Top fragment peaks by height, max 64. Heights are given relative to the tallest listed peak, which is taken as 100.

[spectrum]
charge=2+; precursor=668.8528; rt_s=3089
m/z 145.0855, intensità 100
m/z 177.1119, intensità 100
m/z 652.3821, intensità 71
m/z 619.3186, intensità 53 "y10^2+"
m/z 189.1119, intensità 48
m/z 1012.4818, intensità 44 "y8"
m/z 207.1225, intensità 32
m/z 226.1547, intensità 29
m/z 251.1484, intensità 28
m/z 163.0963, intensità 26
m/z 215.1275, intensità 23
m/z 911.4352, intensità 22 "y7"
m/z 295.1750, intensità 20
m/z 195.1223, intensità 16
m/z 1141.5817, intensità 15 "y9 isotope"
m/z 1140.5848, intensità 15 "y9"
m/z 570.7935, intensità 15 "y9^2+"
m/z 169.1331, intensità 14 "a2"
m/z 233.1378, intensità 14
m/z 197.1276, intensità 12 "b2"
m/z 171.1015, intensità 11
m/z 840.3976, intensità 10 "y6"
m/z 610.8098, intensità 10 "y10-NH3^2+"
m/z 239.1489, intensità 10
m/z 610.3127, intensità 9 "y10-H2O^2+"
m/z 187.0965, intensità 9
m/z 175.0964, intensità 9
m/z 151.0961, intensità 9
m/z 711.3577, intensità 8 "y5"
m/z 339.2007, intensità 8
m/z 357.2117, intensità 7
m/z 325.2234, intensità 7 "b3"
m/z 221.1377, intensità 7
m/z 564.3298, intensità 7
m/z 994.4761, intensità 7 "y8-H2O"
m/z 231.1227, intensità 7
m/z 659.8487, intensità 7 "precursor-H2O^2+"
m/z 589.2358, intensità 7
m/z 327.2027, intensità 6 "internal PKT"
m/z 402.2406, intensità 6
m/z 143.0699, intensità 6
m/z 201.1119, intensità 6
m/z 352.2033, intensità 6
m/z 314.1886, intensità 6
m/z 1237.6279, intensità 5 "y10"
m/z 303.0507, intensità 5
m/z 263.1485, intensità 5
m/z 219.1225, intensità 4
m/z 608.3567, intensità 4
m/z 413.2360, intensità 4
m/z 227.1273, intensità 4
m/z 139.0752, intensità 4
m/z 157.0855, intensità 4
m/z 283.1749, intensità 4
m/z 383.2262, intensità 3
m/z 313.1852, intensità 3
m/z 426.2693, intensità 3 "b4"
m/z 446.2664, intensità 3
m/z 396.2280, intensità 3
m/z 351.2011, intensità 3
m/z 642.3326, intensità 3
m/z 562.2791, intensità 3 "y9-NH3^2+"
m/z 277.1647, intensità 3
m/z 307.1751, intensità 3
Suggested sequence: VPKTAENFRQF
Conf.: firm, 99%
Modified residues: none
Chemical formula: C61H93N17O17
Intensity explained: 28%
Neutral mass: 1335.691 Da
Stretches of unproven order: N7-F11

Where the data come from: In terms of species, the sample is from Homo sapiens. Sample conditions: strain: LP-1; material: cell line MHC class I immunopeptides; extract: 35% acetonitrile C18 elution. These peptides were analyzed without prior protease digestion. Fragment spectra were generated by HCD and measured on Q Exactive.